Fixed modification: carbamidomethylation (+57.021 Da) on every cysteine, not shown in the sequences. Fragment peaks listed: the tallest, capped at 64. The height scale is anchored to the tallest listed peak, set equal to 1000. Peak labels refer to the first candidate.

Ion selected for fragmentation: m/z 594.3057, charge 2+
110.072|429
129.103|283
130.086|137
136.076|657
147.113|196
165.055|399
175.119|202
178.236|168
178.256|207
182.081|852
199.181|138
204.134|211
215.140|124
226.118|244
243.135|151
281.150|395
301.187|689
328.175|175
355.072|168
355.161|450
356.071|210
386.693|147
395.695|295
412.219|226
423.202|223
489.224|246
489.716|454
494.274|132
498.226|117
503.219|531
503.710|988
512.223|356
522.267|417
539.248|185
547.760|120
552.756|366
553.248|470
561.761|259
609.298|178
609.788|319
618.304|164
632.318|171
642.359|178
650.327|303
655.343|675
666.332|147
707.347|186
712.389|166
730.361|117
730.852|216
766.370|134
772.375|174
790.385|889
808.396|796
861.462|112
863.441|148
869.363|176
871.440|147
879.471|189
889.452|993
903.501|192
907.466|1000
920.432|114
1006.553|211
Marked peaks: b9 (907.466); b9-H2O (889.452); b8-H2O (790.385); y1 (182.081); b8 (808.396); Y immonium (136.076); H immonium (110.072); b5 (522.267); y2 (281.150); b6 (650.327); b8-H2O^2+ (395.695); b4 (423.202); a9 (879.471); b7 (707.347); b6-H2O (632.318); a5 (494.274)
Top candidate: EGVHVQGTVVY
Confidence: 0.99
Also possible: none
PTMs: none
Molecular formula: C53H82N14O17
Calculated monoisotopic mass: 1186.5982 Da
Precursor mass error: -1.2 ppm
Intensity explained: 39%
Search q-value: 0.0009
Termini: one end was not made by the enzyme
Order taken from the database: E1-H4

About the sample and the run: The sample comes from Moorella thermoacetica ATCC 39073. Recorded for this sample: strain: ATCC 39073. Proteolysis: trypsin. The mass spectrometer used was Orbitrap Fusion Lumos, with HCD as the fragmentation method.